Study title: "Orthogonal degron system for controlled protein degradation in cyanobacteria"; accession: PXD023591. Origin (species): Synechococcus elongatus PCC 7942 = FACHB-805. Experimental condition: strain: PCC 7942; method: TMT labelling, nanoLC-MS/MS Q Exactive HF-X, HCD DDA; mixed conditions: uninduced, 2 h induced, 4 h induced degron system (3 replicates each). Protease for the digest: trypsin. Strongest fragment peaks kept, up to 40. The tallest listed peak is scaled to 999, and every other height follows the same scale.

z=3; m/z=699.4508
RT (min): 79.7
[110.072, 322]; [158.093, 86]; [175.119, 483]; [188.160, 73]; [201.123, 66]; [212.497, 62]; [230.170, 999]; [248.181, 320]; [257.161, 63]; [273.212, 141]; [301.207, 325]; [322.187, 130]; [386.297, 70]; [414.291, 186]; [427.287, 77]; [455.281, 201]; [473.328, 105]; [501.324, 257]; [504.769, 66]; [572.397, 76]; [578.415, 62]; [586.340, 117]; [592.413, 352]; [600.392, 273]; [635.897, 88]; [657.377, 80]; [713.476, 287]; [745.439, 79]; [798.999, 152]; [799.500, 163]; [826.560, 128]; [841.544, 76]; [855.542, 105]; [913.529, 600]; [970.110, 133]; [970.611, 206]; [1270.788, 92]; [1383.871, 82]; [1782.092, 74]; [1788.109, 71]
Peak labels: 158.093 [y1-NH3] | 175.119 [y1] | 201.123 [LS internal] | 230.170 [intact tag] | 257.161 [y2-NH3] | 273.212 [a1] | 301.207 [b1] | 386.297 [a2] | 414.291 [b2] | 473.328 [a3] | 501.324 [b3] | 572.397 [a4] | 592.413 [b7²⁺] | 600.392 [b4] | 635.897 [y10²⁺] | 713.476 [b5] | 745.439 [y7] | 798.999 [b12²⁺] | 799.500 [b12²⁺ M+1] | 826.560 [b6] | 855.542 [b13²⁺] | 913.529 [y9] | 1270.788 [y10] | 1383.871 [y11]
Best candidate: [+229.1629]-ALSVLIK[+229.1629]PAGMGLLVR (0.99)
Elemental formula: C91[13C]8H176N22[15N]2O22S
Cleavages seen: 11 of 15
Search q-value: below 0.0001